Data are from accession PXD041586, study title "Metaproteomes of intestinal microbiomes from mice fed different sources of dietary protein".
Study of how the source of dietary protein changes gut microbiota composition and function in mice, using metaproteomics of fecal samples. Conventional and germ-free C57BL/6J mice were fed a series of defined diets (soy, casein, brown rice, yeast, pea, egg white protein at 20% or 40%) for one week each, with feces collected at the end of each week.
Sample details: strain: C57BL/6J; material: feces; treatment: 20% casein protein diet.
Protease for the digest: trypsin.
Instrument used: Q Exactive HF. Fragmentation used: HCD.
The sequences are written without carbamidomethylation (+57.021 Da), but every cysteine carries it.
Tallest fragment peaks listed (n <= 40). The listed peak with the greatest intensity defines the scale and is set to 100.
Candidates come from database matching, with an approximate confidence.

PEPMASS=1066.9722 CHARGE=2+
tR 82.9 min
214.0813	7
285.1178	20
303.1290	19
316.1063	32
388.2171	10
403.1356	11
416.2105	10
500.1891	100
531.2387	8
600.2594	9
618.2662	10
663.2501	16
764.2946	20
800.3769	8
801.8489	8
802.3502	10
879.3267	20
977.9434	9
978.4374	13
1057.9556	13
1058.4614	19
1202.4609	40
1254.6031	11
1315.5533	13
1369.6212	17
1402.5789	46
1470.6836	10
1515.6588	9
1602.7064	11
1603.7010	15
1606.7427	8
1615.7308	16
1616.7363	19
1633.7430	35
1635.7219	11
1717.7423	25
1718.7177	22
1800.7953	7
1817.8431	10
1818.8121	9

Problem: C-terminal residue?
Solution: It is cysteine (C).

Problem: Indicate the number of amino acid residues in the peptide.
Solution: 19 residues in total.

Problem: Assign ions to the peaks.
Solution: y4 at 500.19; y11 at 1402.58; y9 at 1202.46; b15 at 1633.74; y2 at 316.11; y14 at 1717.74; b4-H2O at 285.12; y7 at 879.33; y6 at 764.29; parent-NH3²⁺ at 1058.46; b15-H2O iso1 at 1616.74; b4 at 303.13; b13 at 1369.62; b15-H2O at 1615.73; y5 at 663.25; y13 iso1 at 1603.70; parent-H2O²⁺ at 1057.96; b18²⁺ iso1 at 978.44; y10 at 1315.55; y3 at 403.14; y13 at 1602.71; b12 at 1254.60; b7 at 618.27; a5 at 388.22; b5 at 416.21; y13²⁺ iso1 at 802.35; b14 at 1470.68; b17 at 1817.84; y12 at 1515.66; b18²⁺ at 977.94; b7-H2O at 600.26; b9-H2O at 800.38; y13²⁺ at 801.85; b6 at 531.24; b3-H2O at 214.08

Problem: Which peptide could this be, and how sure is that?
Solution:
1) SGSAIDSISLHWDTYPSHC: 99%

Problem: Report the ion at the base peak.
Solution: You are looking at y4 at m/z 500.1891, which corresponds to the last 4 residues (PSHC), charge 1+.